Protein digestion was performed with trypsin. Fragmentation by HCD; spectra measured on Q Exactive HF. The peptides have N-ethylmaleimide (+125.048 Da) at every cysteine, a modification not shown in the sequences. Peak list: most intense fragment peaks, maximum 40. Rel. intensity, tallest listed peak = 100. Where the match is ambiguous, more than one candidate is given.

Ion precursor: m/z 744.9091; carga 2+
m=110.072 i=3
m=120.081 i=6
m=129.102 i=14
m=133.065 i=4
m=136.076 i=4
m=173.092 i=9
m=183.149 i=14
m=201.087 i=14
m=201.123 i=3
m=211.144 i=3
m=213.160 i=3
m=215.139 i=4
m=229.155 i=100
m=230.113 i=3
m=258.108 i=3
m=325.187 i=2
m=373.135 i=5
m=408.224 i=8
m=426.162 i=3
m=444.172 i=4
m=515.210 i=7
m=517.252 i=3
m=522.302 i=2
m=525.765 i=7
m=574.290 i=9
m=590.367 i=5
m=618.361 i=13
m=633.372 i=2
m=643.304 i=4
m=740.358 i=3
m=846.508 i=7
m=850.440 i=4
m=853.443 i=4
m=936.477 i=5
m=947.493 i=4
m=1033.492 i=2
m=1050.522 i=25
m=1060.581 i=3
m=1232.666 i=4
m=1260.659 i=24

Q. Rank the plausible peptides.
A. AEGDAAKPPVNPIPL
Confidence: 99%

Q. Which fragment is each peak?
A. a2 173.092, b2 201.087, y2-H2O 211.144, y2 229.155, a3 230.113, b3 258.108, internal NPI 325.187, b4 373.135, internal PPVN 408.224, b5-H2O 426.162, b5 444.172, b6 515.210, b11-NH3^2+ 517.252, b11^2+ 525.765, b12^2+ 574.290, internal PPVNPI 618.361, b7 643.304, b8 740.358, y8 846.508, b10 936.477, b11-NH3 1033.492, b11 1050.522, a13 1232.666, b13 1260.659